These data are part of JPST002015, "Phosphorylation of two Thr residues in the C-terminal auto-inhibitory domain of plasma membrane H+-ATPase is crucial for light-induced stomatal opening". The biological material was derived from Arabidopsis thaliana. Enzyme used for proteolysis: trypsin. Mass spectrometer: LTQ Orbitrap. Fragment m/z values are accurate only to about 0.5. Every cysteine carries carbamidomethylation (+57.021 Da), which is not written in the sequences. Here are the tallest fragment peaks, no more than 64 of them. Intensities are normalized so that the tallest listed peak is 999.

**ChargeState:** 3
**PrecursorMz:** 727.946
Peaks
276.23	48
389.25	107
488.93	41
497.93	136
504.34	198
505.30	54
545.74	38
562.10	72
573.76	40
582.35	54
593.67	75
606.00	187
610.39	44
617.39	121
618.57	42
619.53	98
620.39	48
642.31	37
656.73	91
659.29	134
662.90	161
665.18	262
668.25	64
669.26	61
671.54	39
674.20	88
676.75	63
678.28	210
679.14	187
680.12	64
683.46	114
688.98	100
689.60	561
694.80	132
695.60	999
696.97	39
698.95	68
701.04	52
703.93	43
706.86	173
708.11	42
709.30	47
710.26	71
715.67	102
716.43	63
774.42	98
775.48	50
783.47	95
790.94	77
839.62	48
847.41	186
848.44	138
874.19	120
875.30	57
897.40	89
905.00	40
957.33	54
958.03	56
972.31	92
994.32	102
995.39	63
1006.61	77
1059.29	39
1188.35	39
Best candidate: AVGS(+79.97)HCS(+79.97)LSEM(+15.99)DDLDLTR
Reliability: probable
Lower-ranked matches: AVGS(+79.97)HCSLS(+79.97)EM(+15.99)DDLDLTR (unlikely)
PTMs: phosphorylation on S4, phosphorylation on S7 and oxidation on M11; Calculated monoisotopic mass: 2180.8157 Da; Explained intensity: 47%; Cleavages seen: 9 of 17; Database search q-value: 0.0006; Protein match: Alkaline/neutral invertase CINV1 (CINV1, Q9LQF2); Organism: Arabidopsis thaliana; Precursor neutral mass: 2180.816 Da; Residues whose order the peaks leave open: A1-V2, G3-L8, T17-R18
Assigned peaks (top candidate):
276.23,y2+
389.25,y3+
497.93,y8++
504.34,y4+
505.30,y4+ M+1
545.74,b10-H3PO4++
606.00,y10++
617.39,y5+
618.57,y5+ M+1
659.29,b11-H2O++
668.25,b11++
674.20,b6-H2O+
676.75,b12-H3PO4++
695.60,precursor-H3PO4+++
696.97,y12-H3PO4++
774.42,b13-H2O++
783.47,b13++
790.94,b14-H3PO4++
847.41,y7+
897.40,b15++
905.00,b16-H3PO4++
957.33,y16-H3PO4++
972.31,b8+
994.32,y8+
1006.61,y16++
1059.29,b9+
1188.35,b10+